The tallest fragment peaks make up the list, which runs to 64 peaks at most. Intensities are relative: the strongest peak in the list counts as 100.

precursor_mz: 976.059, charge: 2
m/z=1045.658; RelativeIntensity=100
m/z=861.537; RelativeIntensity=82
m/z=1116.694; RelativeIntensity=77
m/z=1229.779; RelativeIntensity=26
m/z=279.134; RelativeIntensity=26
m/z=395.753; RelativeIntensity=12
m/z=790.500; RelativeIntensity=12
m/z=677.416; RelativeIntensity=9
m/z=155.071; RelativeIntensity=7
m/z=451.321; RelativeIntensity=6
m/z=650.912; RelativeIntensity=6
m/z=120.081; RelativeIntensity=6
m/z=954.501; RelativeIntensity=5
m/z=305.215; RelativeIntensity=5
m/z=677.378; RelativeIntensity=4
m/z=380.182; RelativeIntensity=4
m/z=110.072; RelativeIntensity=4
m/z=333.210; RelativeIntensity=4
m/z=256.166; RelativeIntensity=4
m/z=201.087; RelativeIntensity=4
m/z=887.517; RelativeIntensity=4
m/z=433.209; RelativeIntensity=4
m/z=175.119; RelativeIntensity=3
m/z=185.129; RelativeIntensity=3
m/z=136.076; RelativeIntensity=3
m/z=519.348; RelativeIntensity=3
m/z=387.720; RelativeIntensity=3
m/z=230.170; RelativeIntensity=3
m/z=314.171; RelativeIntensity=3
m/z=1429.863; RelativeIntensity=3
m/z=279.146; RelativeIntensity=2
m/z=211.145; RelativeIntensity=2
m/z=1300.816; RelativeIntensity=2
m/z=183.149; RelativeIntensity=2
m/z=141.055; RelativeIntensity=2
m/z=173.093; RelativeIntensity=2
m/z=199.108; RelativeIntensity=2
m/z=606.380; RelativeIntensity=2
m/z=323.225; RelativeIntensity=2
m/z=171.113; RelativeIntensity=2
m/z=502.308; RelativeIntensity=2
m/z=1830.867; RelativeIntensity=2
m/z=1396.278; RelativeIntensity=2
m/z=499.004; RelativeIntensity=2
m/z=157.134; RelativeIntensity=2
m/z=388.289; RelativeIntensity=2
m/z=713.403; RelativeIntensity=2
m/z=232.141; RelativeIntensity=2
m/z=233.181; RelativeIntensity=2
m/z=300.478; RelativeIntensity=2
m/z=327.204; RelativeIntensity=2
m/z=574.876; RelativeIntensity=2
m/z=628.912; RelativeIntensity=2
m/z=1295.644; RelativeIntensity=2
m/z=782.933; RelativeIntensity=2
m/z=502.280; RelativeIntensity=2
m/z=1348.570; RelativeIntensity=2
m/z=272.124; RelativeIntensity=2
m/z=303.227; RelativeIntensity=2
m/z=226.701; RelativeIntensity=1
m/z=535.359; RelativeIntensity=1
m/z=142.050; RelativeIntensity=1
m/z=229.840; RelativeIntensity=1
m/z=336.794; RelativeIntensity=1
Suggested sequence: (+304.21)-TISALAIAALAEAATPY (prob. 0.99)
PTMs: a TMTpro tag on the N-terminus
Intensity explained: 77%
Backbone bonds with an ion: 12 of 16
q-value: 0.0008
Source protein: Splicing factor 3B subunit 1 (SF3B1, A0A9F2R9Y6)
Location: 701-717
Species: Python bivittatus
Peptide ends: one end was not made by the enzyme
Order not shown by the fragments: T1-I2, I7-A8, P16-Y17
Marked peaks: 136.076 imm. Y | 157.134 internal AL-CO | 171.113 internal TP-CO | 173.093 internal AT | 185.129 internal AL | 199.108 internal TP | 201.087 internal AE | 256.166 internal ALA | 272.124 internal AEA | 279.134 y2 | 305.215 intact tag | 314.171 internal LAE | 327.204 internal AIAA | 380.182 y3 | 433.209 y4-H2O | 519.348 b2 | 606.380 b3 | 677.416 b4 | 790.500 b5 | 861.537 b6 | 1045.658 b8 | 1116.694 b9 | 1229.779 b10 | 1300.816 b11 | 1429.863 b12

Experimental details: The sample was taken from Python bivittatus. Sample details: material: heart ventricle tissue; mixed: pooled feeding timepoints (TMT multiplex). Enzymatic digestion was performed using trypsin. Data were collected on Q Exactive HF-X. Processing: isotope clusters collapsed and converted to charge 1; other peaks left as measured.